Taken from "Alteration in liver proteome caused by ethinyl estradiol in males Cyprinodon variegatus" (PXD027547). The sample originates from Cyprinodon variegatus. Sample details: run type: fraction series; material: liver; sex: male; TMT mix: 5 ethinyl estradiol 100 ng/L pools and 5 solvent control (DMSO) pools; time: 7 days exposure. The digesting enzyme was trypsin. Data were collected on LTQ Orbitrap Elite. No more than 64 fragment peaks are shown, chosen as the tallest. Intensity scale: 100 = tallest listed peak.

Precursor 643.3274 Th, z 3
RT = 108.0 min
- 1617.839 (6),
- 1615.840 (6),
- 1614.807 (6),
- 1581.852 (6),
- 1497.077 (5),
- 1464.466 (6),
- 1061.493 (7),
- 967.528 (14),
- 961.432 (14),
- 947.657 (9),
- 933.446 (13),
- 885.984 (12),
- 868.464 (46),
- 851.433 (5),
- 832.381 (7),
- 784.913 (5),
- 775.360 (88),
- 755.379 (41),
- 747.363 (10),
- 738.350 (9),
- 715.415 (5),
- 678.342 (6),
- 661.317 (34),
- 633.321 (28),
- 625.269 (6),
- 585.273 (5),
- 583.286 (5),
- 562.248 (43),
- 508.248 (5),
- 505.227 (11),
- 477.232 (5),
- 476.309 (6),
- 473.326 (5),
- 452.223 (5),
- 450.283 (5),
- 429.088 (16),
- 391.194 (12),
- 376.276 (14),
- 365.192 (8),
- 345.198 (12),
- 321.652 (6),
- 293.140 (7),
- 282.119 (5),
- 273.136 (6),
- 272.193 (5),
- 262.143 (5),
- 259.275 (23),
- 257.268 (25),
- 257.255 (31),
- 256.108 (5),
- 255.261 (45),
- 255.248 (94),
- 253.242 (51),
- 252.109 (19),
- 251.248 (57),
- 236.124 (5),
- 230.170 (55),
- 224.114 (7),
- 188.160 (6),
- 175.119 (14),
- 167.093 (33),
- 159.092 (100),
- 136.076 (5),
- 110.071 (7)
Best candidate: [TMT6plex]-DC[Carbamidomethyl]GVNWVILGH[Carbamidomethyl]SER (fairly high)
Molecular formula: C80[13C]4H131N24[15N]O25S
Calculated mass: 1926.9573 Da
Share of listed intensity explained: 54%
Backbone bonds with an ion: 12 of 13
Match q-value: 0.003
Organism: Cyprinodon variegatus
Neutral mass: 1926.960 Da
Fragment assignments: y1+ +R = 175.119, y3+ +SE = 391.194, y4+ +H[Carbamidomethyl] = 585.273, y4++ = 293.140, y5++ +G = 321.652, y6+ +L = 755.379, y7+ +I = 868.464, y8+ +V = 967.528, b1+ +[TMT6plex]-D = 345.198, b2+ +C[Carbamidomethyl] = 505.227, b3+ +G = 562.248, b4+ +V = 661.317, b5+ +N = 775.360, b6+ +W = 961.432, y5-NH3+ = 625.269, y6-NH3+ = 738.350, y7-NH3+ = 851.433, a2+ = 477.232, a4+ = 633.321, a5+ = 747.363, a6+ = 933.446, internal GH[Carbamidomethyl]-CO = 224.114, internal GH[Carbamidomethyl] = 252.109, internal H[Carbamidomethyl]S = 282.119, internal LGH[Carbamidomethyl] = 365.192, internal LGH[Carbamidomethyl]S = 452.223, Imm-H = 110.071, Imm-W = 159.092, intact tag = 230.170